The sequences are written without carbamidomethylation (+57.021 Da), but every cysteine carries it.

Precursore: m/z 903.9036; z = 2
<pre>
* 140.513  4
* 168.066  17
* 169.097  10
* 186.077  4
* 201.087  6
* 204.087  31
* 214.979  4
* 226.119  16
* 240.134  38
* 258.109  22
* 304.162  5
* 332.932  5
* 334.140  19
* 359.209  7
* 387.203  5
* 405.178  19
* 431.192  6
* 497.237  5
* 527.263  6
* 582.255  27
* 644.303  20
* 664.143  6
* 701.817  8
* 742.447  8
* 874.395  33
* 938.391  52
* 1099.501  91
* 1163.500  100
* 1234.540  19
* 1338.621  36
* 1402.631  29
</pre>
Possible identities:
#1 FGEAPAAPQPSM(+15.99)SSEER - strong, 90%
Modifications: oxidation on M12
Theoretical neutral mass: 1805.7890 Da
Cleavages seen: 6 of 16
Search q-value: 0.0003
Species: Mus musculus
Precursor neutral mass: 1805.793 Da
Stretches of unproven order: F1-E3, P5-A6, P8-Q9, P10-E15, E16-R17
Annotated peaks:
169.097: int(AP)
201.087: int(EA)
226.119: int(PQ)
240.134: int(APA)
258.109: int(GEA)
304.162: y2
334.140: b3
405.178: b4
582.255: y10++
644.303: b7
701.817: y13++
874.395: y8-CH4SO
938.391: y8
1099.501: y10-CH4SO
1163.500: y10
1234.540: y11
1402.631: y13

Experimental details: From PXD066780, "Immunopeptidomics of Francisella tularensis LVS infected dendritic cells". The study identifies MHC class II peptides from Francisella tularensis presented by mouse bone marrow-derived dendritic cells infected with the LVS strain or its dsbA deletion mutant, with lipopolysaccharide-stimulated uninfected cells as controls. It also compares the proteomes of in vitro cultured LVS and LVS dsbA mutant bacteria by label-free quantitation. No protease step here; the peptides were measured undigested. Instrument: Q Exactive.